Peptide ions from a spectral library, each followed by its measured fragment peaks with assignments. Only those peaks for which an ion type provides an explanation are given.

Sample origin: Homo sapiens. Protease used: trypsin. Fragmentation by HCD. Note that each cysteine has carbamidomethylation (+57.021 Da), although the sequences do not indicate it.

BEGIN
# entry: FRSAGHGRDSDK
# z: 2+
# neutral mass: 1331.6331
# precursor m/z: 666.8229
# mass/charge	Int. %	Annotation
110.072	8.4	imm. H
120.081	6.3	imm. F
129.103	9.1	y1-H2O
287.151	13.2	b2-NH3
304.178	8.0	b2
435.227	5.7	b8++
444.234	4.5	b4-H2O
462.241	1.6	b4
462.717	2.2	y9-H2O++
464.199	1.4	y4
484.230	2.4	b9-NH3++
492.741	17.3	b9++
519.266	1.5	b5
527.751	1.7	b10-NH3++
584.773	6.0	b11-H2O++
585.260	12.0	b11-NH3++
593.771	100.0	b11++
656.324	2.6	b6
657.819	32.4	parent-H2O++
658.315	47.5	parent-NH3++
677.318	2.0	y6
814.371	2.1	y7
942.440	3.9	y9
967.448	1.7	b9-NH3
1029.473	11.6	y10
END
Probability correct: 99%

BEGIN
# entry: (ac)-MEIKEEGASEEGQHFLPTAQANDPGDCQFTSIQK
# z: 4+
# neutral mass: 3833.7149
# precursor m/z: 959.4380
# mass/charge	Int. %	Annotation
270.110	16.4	internal-DPG
275.172	24.0	y2
301.116	11.7	internal-AND
303.101	44.9	b2
388.254	9.6	y3
398.205	19.0	internal-PTAQ
416.185	17.8	b3
429.171	8.6	internal-QAND
475.291	27.4	y4
558.199	9.8	internal-PGDCQ
576.335	26.0	y5
583.285	9.1	internal-PTAQAN
640.802	66.2	y11++
673.327	12.5	b5
698.309	39.1	y12++
723.405	19.6	y6
799.346	8.8	b14++
802.364	12.8	b6
851.459	11.2	y7
872.879	8.4	b15++
873.379	12.5	b15++ M+1
929.420	27.8	b16++
1011.493	21.8	y8
1019.469	8.7	b18-H2O++
1063.992	6.9	b19++
1126.524	11.6	y9
1183.542	22.0	y10
1278.072	11.0	b23++
1280.595	100.0	y11
1395.629	10.8	y12
1509.678	8.3	y13
1857.849	11.9	b16
END
Probability correct: 99%

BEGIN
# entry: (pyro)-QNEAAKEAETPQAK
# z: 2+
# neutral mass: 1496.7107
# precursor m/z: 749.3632
# mass/charge	Int. %	Annotation
102.055	18.2	imm. E
129.103	100.0	y1-H2O
130.087	9.6	y1-NH3
147.113	19.9	y1
200.139	9.8	y2-H2O
218.151	28.2	y2
226.082	29.2	b2
226.119	33.5	internal-PQ
297.155	8.7	internal-PQA
327.129	9.3	a3
338.099	8.3	b3-NH3
355.125	53.7	b3
409.140	15.1	b4-NH3
426.164	63.9	b4
443.262	62.5	y4
497.198	17.6	b5
544.308	23.2	y5
744.392	22.7	y7
754.337	10.3	b7
855.420	10.3	y8-H2O
873.425	25.0	y8
1037.459	8.7	b10-H2O
END
Probability correct: 99%